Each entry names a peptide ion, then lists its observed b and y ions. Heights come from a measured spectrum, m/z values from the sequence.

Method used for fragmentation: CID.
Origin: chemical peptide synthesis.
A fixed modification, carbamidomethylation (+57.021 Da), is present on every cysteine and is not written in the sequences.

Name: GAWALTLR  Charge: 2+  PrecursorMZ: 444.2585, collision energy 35
> 175.119:3 = y1
> 288.203:12 = y2
> 315.145:17 = b3
> 380.229:100 = y6++
> 386.182:34 = b4
> 389.251:38 = y3
> 499.266:30 = b5
> 502.335:52 = y4
> 573.372:38 = y5
> 600.314:10 = b6
> 713.398:3 = b7
> 759.451:9 = y6

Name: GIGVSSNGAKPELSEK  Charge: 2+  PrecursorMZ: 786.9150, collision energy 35
> 276.155:1 = y2
> 327.203:2 = b4
> 363.187:7 = y3
> 414.235:2 = b5
> 476.271:9 = y4
> 479.764:2 = y9++
> 501.267:2 = b6
> 536.785:2 = y10++
> 549.283:1 = b12++
> 580.301:7 = y11++
> 605.314:2 = y5
> 615.310:7 = b7
> 623.817:22 = y12++
> 649.341:1 = b14++
> 672.331:4 = b8
> 673.352:14 = y13++
> 702.367:100 = y6
> 713.862:4 = b15++
> 743.368:9 = b9
> 758.404:29 = y15++
> 830.462:15 = y7
> 871.463:10 = b10
> 901.499:4 = y8
> 958.520:12 = y9
> 1072.563:9 = y10
> 1097.559:8 = b12
> 1159.595:12 = y11
> 1210.643:8 = b13
> 1246.627:26 = y12
> 1297.675:2 = b14
> 1402.717:2 = y14
> 1426.717:7 = b15

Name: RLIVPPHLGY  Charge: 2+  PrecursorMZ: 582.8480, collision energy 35
> 182.081:8 = y1
> 239.103:2 = y2
> 290.202:17 = b5++
> 338.729:5 = b6++
> 342.179:2 = y6++
> 352.187:5 = y3
> 383.277:6 = b3
> 407.258:100 = b7++
> 463.800:44 = b8++
> 482.345:72 = b4
> 489.246:3 = y4
> 492.311:68 = b9++
> 676.450:3 = b6
> 683.351:45 = y6
> 782.420:3 = y7
> 813.509:22 = b7
> 983.615:16 = b9

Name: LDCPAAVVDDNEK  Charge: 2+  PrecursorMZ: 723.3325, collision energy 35
> 229.118:1 = b2
> 276.155:4 = y2
> 389.149:30 = b3
> 390.198:9 = y3
> 505.225:21 = y4
> 529.262:5 = y10++
> 557.239:6 = b5
> 609.277:100 = y11++
> 620.252:31 = y5
> 628.276:17 = b6
> 666.790:3 = y12++
> 818.389:39 = y7
> 826.413:15 = b8
> 889.426:18 = y8
> 941.440:4 = b9
> 960.463:6 = y9
> 1056.467:3 = b10
> 1057.516:90 = y10
> 1217.547:4 = y11
> 1299.552:2 = b12

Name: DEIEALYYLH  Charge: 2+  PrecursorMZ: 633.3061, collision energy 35
> 245.077:27 = b2
> 269.161:4 = y2
> 358.161:19 = b3
> 432.224:54 = y3
> 487.203:22 = b4
> 511.271:20 = y8++
> 558.241:28 = b5
> 575.793:3 = y9++
> 595.287:100 = y4
> 671.325:63 = b6
> 708.372:44 = y5
> 779.409:55 = y6
> 834.388:76 = b7
> 908.451:67 = y7
> 997.451:7 = b8
> 1021.535:34 = y8
> 1110.535:6 = b9

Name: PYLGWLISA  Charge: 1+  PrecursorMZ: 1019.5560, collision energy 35
> 374.207:3 = b3
> 403.255:1 = y4
> 431.229:3 = b4
> 589.334:12 = y5
> 617.308:19 = b5
> 730.392:72 = b6
> 759.440:5 = y7
> 843.476:100 = b7
> 922.503:1 = y8
> 930.508:34 = b8

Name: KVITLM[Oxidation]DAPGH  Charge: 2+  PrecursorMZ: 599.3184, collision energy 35
> 213.098:12 = y2
> 228.171:9 = b2
> 310.151:75 = y3
> 341.255:21 = b3
> 381.188:61 = y4
> 409.228:2 = b7++
> 429.195:4 = y8++
> 442.302:18 = b4
> 444.747:14 = b8++
> 485.737:9 = y9++
> 493.273:4 = b9++
> 496.215:21 = y5
> 521.784:4 = b10++
> 535.271:12 = y10++
> 555.386:30 = b5
> 643.250:42 = y6
> 702.422:14 = b6
> 756.334:28 = y7
> 817.449:81 = b7
> 857.382:79 = y8
> 888.486:100 = b8
> 970.466:84 = y9
> 985.539:7 = b9
> 1042.560:42 = b10
> 1069.535:39 = y10